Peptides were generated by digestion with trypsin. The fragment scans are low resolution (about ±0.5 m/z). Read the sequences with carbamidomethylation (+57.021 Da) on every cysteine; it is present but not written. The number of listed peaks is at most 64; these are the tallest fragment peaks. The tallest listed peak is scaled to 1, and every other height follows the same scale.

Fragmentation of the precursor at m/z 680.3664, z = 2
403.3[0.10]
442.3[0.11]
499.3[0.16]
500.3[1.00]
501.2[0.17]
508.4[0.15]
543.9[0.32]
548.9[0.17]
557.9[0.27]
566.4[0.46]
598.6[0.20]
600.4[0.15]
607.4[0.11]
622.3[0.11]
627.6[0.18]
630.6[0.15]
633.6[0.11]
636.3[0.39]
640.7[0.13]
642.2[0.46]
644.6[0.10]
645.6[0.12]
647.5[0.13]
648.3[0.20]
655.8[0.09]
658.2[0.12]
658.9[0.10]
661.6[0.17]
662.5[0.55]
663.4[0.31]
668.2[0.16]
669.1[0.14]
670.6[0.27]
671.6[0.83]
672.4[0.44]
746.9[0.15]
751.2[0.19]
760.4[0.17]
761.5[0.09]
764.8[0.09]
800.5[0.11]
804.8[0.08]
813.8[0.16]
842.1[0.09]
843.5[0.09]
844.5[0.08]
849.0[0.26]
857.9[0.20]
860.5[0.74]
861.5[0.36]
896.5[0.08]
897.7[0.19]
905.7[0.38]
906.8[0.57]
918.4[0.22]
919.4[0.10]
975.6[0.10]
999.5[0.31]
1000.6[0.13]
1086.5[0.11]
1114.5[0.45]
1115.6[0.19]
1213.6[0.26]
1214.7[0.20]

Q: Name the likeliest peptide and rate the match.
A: VERDPYTGPVVK
Confidence in the match: 99%
Lower-ranked matches: none in contention

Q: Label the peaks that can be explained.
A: 442.3: y(4), 499.3: y(5), 600.4: y(6), 860.5: y(8), 975.6: y(9), 566.4: y(10) 2+, 500.3: b(4), 760.4: b(6), 918.4: b(8), 1114.5: b(10), 1213.6: b(11), 843.5: b(7)-H2O or y(8)-NH3, 671.6: p-H2O 2+, 501.2: b(4) isotope, 761.5: b(6) isotope, 919.4: b(8) isotope, 1115.6: b(10) isotope, 1214.7: b(11) isotope

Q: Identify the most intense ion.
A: The peak at m/z 500.3 is the ion b(4), which here means the first 4 residues (VERD), charge 1+.